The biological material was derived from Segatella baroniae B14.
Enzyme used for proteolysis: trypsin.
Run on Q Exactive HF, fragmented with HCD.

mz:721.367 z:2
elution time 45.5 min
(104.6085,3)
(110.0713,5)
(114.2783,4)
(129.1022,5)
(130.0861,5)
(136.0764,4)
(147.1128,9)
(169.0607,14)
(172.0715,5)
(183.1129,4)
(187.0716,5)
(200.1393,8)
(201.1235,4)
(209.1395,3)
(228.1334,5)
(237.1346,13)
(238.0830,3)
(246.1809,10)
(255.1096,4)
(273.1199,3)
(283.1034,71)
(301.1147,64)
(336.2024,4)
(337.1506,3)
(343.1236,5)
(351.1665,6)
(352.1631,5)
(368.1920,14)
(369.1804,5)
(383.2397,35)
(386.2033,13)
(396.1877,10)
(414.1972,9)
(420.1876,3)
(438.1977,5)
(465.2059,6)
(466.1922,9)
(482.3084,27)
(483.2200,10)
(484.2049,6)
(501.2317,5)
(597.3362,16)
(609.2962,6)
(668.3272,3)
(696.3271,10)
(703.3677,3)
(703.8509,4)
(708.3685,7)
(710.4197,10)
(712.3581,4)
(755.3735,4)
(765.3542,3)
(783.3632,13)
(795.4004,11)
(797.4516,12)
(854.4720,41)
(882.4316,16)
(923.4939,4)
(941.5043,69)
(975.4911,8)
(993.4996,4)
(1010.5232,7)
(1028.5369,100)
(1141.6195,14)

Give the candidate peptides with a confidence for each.
EGNLSSGSIDVHVK
Certainty: 99%

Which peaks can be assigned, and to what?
[(110.0713, "Imm-H"), (129.1022, "y1-H2O"), (130.0861, "y1-NH3"), (147.1128, "y1"), (169.0607, "b2-H2O"), (172.0715, "int GN"), (183.1129, "int LS-H2O"), (187.0716, "b2"), (200.1393, "int NL-CO"), (201.1235, "int LS"), (209.1395, "int VH-CO"), (228.1334, "int NL"), (237.1346, "int VH"), (246.1809, "y2"), (273.1199, "a3"), (283.1034, "b3-H2O"), (301.1147, "b3"), (336.2024, "int VHV"), (352.1631, "int DVH"), (383.2397, "y3"), (386.2033, "a4"), (396.1877, "b4-H2O"), (414.1972, "b4"), (482.3084, "y4"), (483.2200, "b5-H2O"), (484.2049, "b5-NH3"), (501.2317, "b5"), (597.3362, "y5"), (710.4197, "y6"), (712.3581, "p-H2O++"), (797.4516, "y7"), (854.4720, "y8"), (923.4939, "y9-H2O"), (941.5043, "y9"), (1010.5232, "y10-H2O"), (1028.5369, "y10"), (1141.6195, "y11")]

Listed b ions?
b2, b3, b4 and b5.

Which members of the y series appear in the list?
y1, y2, y3, y4, y5, y6, y7, y8, y9, y10 and y11.

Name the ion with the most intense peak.
m/z 1028.5369 is labelled y10, which refers to the last 10 residues (SSGSIDVHVK), charge 1+.

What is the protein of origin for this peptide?
TonB-dependent receptor domain protein (PBR_1380, D8DSX8), residues 240 to 253.